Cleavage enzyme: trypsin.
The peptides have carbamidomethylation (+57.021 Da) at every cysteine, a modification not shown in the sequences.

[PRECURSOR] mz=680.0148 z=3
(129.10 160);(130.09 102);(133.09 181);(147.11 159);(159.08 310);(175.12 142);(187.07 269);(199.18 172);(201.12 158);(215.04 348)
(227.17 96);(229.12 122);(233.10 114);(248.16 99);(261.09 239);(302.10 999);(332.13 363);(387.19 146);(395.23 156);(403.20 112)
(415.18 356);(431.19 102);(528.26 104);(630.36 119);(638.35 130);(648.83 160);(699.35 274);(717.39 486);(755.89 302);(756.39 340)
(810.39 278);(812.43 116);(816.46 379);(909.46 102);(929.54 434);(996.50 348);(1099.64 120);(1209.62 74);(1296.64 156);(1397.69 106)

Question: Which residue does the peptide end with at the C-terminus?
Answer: K = lysine.

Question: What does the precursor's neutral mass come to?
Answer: Computed: 2037.023 Da. Method: (m/z − 1.00728) × 3.

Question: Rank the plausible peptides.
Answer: DADLILTSGGVSVGDKDFTK, 0.90; else DADIIITSGGVSVGDKDFTK, 0.10
Mass alone cannot separate the I and L versions.

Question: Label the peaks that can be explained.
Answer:
129.10  y(1)-H2O
130.09  y(1)-NH3
147.11  y(1)
159.08  a(2)
187.07  b(2)
199.18  LI-CO internal
201.12  DL-CO internal
227.17  LI internal
229.12  DL internal
248.16  y(2)
302.10  b(3)
387.19  a(4)
395.23  y(3)
415.18  b(4)
528.26  b(5)
638.35  y(5)
648.83  y(13)^2
699.35  y(14)^2
755.89  y(15)^2
756.39  y(15)^2+i
810.39  y(7)
812.43  y(16)^2
909.46  y(8)
996.50  y(9)
1296.64  y(13)
1397.69  y(14)

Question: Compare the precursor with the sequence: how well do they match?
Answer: m/z calculated: 680.0161. Resulting error: -2.0 ppm.

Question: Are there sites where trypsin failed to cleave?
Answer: 1, C-terminal to K16.

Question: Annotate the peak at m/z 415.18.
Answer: The peak at m/z 415.18 is b(4): the first 4 residues (DADL), charge 1+.

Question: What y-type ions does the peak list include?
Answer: y1, y2, y3, y5, y7, y8, y9, y13, y14, y15 and y16.